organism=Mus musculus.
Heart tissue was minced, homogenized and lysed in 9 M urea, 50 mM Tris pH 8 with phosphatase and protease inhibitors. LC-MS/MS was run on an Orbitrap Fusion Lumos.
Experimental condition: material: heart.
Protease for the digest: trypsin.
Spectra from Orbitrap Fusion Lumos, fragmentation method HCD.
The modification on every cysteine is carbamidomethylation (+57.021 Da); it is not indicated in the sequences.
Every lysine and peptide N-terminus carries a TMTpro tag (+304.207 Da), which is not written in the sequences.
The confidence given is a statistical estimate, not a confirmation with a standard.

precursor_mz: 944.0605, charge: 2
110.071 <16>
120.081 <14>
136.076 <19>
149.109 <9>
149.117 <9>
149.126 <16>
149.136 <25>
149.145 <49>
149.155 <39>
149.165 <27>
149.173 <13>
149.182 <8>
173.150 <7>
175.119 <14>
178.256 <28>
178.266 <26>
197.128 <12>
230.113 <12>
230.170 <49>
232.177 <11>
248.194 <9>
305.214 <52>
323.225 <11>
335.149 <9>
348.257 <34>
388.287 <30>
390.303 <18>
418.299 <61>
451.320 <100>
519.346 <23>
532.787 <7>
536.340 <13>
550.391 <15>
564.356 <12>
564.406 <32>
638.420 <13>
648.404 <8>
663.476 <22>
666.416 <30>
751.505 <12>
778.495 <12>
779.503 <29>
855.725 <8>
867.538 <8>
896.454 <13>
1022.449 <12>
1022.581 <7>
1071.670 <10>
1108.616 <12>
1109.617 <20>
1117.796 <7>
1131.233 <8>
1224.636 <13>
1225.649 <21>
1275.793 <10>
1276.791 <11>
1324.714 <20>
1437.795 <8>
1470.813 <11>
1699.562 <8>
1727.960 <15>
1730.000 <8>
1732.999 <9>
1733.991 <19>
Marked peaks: 451.320 is y1, 564.406 is y2, 663.476 is y3, 778.495 is y4, 1108.616 is y7, 418.299 is b1, 519.346 is b2, 666.416 is b3, 779.503 is b4, 1109.617 is b7, 1224.636 is b8, 648.404 is b3-H2O, 390.303 is a1, 638.420 is a3, 751.505 is a4, 120.081 is imm(F), 305.214 is cleaved tag
Candidate sequences:
1. LTFLSNEDVLK | 99%
Chemical formula: C74[13C]14H145N15[15N]4O25; Cleavages seen: 8 of 10; From protein: Cardiomyopathy-associated protein 5 (Cmya5, Q70KF4); Residues: 2063-2073; Observed mass: 1886.106 Da; Order not fixed by the main ion series: S5-E7